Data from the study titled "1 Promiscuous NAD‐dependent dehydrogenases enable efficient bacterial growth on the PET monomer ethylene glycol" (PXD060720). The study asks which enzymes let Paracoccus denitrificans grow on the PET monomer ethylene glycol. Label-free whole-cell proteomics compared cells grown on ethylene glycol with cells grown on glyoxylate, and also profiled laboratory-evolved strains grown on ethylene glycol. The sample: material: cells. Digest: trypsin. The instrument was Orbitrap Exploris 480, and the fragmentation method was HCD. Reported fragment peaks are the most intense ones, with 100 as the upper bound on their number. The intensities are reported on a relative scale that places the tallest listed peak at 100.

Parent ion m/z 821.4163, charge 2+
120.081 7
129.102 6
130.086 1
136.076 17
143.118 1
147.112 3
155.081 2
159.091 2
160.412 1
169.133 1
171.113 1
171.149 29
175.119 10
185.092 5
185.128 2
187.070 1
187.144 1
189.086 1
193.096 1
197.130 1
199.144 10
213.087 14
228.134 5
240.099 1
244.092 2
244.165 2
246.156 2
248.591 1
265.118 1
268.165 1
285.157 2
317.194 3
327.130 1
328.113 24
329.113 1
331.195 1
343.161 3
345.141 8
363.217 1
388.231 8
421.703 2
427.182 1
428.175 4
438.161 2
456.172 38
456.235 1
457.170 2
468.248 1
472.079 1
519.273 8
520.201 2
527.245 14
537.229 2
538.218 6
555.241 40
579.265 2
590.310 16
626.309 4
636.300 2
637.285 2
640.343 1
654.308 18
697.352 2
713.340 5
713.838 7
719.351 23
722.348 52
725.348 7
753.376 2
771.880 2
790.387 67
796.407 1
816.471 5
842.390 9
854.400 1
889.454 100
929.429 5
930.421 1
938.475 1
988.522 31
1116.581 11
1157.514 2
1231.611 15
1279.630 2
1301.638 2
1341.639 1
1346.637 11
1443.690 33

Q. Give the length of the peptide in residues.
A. 16 residues in total.

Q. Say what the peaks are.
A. 889.454 [y9+]; 790.387 [y8+]; 722.348 [y14++]; 555.241 [int PDDQV]; 456.172 [int PDDQ]; 1443.690 [y14+]; 988.522 [y10+]; 171.149 [a2+]; 328.113 [int PDD]; 719.351 [y7+]; 654.308 [b6+]; 590.310 [y6+]; 1231.611 [y12+]; 213.087 [int PD]; 1116.581 [y11+]; 1346.637 [y13+]; 175.119 [y1+]; 199.144 [b2+]; 519.273 [y5+]; 388.231 [y4+]; 713.838 [y14-NH3++]; 185.092 [int PD-CO]; 228.134 [int QV]; 713.340 [y14-H2O++]; 317.194 [y3+]; 343.161 [int DQV]; 246.156 [y2+]; 244.092 [int DQ]; 771.880 [y15++]; 637.285 [b6-NH3+]; 753.376 [b7+]; 636.300 [b6-H2O+]; 143.118 [int VA-CO]; 427.182 [int VPDD]; 197.130 [int VP]; 169.133 [int VP-CO]; 171.113 [int VA]

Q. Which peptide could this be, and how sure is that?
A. VVPDDQVVAEAMAAAR (99%)

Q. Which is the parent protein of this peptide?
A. Short chain enoyl-CoA hydratase (Pden_2905, A1B645), residues 178 to 193.

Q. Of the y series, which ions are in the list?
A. y1, y2, y3, y4, y5, y6, y7, y8, y9, y10, y11, y12, y13, y14 and y15.

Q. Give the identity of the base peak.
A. The signal at m/z 889.454 is annotated y9+: the last 9 residues (VAEAMAAAR), charge 1+.